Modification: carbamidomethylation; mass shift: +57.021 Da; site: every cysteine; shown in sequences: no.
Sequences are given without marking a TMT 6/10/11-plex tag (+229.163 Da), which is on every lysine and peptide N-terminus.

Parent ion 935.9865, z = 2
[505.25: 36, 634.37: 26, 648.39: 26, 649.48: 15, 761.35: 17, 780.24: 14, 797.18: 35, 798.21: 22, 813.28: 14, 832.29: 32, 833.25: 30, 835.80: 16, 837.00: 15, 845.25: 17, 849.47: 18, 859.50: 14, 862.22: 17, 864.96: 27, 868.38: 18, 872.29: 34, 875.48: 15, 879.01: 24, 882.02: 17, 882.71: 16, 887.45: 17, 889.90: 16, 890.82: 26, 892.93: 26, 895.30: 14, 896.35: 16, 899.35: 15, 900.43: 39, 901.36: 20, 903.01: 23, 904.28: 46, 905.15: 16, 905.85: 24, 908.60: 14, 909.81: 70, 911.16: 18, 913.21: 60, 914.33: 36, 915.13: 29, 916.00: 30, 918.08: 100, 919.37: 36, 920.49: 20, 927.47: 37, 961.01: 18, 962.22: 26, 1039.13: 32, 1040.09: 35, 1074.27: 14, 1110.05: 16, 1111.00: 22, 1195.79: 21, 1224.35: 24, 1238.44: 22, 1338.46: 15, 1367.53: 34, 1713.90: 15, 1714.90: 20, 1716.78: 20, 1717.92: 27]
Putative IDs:
1) CDEYIEALNTGK	0.90
Modifications: only the fixed ones
Molecular formula: C75[13C]8H133N17[15N]2O27S
Theoretical neutral mass: 1869.9548 Da
Mass error: +1.9 ppm
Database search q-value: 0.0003
Source protein: DNA-directed RNA polymerase III subunit RPC1 (POLR3A, O14802)
Residues: 724-735
Taxon: Homo sapiens
Neutral mass: 1869.958 Da
Residues the ladder does not order: C1-D2, I5-E6, N9-K12
Marked peaks:
b2 505.25
b3 634.37
y4 648.39
y4+i 649.48
y5 761.35
b4 797.18
b4+i 798.21
y6 832.29

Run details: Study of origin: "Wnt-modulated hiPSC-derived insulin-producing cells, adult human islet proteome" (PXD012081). Biological source: Homo sapiens. Experimental condition: run type: fraction series; material: hiPSC-derived pancreatic endocrine cells and adult pancreatic islets (mixed in TMT pool); extract: basic pH reversed-phase peptide fraction. Cleaved with trypsin. The measurements used Orbitrap Fusion as the mass spectrometer and CID for fragmentation. Fragment m/z values are accurate only to about 0.5.